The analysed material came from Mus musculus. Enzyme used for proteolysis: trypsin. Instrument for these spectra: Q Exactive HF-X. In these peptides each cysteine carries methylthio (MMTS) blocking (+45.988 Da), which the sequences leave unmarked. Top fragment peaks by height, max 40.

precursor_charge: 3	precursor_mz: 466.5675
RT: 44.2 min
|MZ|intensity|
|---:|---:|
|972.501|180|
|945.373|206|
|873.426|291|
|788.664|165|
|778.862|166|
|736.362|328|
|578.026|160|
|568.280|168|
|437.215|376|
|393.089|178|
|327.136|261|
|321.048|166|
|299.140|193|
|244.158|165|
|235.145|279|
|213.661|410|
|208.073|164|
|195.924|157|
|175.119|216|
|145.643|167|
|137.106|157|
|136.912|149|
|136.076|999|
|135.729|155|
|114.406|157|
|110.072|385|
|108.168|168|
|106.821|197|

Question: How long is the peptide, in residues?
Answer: 11 residues.

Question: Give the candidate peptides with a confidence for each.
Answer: VYYVHDFDALR
Certainty: 99%

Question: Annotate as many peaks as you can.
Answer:
mz,ion
110.072,imm H
136.076,imm Y
175.119,y1
235.145,a2
299.140,internal YY-CO
327.136,internal YY
437.215,y7^2
568.280,y9^2
736.362,y6
873.426,y7
972.501,y8

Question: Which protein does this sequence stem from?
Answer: VWFA domain-containing protein (Col6a6, B9EK79), residues 589 to 599.